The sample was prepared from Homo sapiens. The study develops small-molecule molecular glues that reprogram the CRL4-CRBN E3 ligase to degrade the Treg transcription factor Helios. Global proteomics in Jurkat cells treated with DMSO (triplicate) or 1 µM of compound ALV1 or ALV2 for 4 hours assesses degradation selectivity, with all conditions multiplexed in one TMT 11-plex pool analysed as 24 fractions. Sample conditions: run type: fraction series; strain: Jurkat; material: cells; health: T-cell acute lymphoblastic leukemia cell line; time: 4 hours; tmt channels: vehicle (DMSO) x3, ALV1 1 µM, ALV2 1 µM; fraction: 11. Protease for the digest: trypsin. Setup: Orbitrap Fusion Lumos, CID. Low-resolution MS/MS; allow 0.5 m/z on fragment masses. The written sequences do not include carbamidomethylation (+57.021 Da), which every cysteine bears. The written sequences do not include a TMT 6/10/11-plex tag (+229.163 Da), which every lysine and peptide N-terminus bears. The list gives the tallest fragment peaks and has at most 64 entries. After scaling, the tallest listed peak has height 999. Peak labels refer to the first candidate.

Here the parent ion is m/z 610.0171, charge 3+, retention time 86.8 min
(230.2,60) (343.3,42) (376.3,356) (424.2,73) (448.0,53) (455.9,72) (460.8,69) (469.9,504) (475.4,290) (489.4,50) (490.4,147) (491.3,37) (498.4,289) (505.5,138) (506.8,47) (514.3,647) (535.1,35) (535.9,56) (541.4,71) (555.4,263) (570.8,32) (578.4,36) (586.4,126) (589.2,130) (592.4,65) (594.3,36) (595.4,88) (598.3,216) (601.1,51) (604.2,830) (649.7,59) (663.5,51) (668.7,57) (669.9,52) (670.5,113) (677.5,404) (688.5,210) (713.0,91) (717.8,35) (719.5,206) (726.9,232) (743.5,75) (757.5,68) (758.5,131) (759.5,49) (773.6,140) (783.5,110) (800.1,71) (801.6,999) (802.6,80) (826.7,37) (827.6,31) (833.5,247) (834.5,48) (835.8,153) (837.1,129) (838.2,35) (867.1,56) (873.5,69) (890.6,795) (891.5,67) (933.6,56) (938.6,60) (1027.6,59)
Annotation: 376.3 is y1 +K | 475.4 is y2 +V | 719.5 is y4 +DE | 833.5 is y5 +N | 890.6 is y6 +G | 1027.6 is y7 +H | 514.3 is y7(2+) | 570.8 is y8(2+) +I | 743.5 is y11(2+) +FPT | 343.3 is b1 +L | 490.4 is b2 +F | 688.5 is b4 +PT | 801.6 is b5 +I | 938.6 is b6 +H | 469.9 is b6(2+) | 498.4 is b7(2+) +G | 555.4 is b8(2+) +N | 677.5 is b10(2+) +DE | 726.9 is b11(2+) +V | 586.4 is y3-H2O | 873.5 is y6-NH3 | 505.5 is y7-H2O(2+) | 783.5 is b5-H2O | 773.6 is a5 | 491.3 is b2 M+1 | 802.6 is b5 M+1 | 834.5 is y5 M+1 | 891.5 is y6 M+1
Possible sequences:
  LFPTIHGNDEVK, probability 0.99
Calculated monoisotopic mass: 1827.0296 Da
Matched intensity: 67%
Species: Homo sapiens